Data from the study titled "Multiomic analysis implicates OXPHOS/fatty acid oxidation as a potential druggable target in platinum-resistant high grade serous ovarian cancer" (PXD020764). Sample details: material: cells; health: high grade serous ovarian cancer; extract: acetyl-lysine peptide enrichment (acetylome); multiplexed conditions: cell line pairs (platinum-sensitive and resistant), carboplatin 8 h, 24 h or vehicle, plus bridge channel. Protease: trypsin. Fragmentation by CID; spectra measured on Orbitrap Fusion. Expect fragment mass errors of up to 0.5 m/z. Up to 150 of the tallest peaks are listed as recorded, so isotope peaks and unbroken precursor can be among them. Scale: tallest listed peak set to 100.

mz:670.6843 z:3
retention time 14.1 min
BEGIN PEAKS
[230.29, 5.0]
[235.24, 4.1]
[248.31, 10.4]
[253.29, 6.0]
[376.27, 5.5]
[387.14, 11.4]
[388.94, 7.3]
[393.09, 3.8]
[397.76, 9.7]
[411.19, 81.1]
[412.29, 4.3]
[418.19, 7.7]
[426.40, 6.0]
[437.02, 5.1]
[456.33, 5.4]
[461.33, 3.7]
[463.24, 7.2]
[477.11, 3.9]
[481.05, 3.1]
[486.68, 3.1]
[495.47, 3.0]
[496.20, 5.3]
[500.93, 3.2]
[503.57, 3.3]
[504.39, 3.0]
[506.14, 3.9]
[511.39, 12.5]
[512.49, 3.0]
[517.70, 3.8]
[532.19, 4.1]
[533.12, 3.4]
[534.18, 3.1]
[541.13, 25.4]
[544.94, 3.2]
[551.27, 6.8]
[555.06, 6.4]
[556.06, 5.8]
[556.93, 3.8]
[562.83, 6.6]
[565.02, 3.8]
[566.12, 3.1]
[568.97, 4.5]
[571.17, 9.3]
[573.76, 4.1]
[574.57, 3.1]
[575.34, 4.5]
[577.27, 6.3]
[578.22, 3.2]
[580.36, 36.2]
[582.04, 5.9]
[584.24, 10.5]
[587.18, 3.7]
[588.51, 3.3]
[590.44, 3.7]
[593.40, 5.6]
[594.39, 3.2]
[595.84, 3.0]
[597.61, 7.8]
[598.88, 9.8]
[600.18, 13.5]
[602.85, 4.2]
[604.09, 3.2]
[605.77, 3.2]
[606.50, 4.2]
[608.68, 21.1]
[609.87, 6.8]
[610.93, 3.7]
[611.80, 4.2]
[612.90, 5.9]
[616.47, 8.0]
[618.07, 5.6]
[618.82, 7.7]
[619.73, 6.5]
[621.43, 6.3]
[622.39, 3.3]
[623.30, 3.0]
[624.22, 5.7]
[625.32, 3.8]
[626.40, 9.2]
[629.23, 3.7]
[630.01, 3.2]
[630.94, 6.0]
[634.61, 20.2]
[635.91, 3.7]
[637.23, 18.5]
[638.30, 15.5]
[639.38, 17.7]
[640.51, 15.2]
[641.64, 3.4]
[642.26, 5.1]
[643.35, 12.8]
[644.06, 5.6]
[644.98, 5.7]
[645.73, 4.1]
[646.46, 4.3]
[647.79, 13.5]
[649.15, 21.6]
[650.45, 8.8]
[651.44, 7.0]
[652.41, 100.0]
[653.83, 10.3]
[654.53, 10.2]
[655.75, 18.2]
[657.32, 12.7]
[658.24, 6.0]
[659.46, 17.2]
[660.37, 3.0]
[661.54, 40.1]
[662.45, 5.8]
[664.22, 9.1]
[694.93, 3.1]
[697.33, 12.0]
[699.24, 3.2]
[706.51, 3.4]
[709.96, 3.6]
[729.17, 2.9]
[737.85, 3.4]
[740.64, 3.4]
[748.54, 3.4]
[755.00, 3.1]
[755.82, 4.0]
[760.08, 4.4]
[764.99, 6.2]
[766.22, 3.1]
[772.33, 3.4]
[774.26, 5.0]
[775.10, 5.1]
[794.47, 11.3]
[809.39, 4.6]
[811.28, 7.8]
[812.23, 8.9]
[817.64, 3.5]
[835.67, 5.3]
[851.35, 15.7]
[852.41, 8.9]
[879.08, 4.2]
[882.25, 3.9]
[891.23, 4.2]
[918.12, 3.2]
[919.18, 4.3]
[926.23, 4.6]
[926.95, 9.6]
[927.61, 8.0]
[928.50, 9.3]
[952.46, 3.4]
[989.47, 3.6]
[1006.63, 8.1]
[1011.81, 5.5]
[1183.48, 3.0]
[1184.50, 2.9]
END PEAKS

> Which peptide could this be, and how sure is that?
{"(tmt)-YGQNC(cam)HK(ac)GPPHSK(tmt)": 0.99}

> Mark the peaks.
376.27: y1, 387.14: y8+++ or b7+++, 393.09: b1, 397.76: y5++, 463.24: y2, 511.39: y7++, 580.36: b7++, 600.18: y3, 608.68: b8++, 657.32: b9++, 664.22: a4, 697.33: y4, 794.47: y5, 851.35: y6

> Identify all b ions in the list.
b1, b7, b8 and b9.

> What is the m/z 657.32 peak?
m/z 657.32 is b9++: the first 9 residues (YGQNCHKGP), charge 2+.

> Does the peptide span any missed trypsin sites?
None were missed.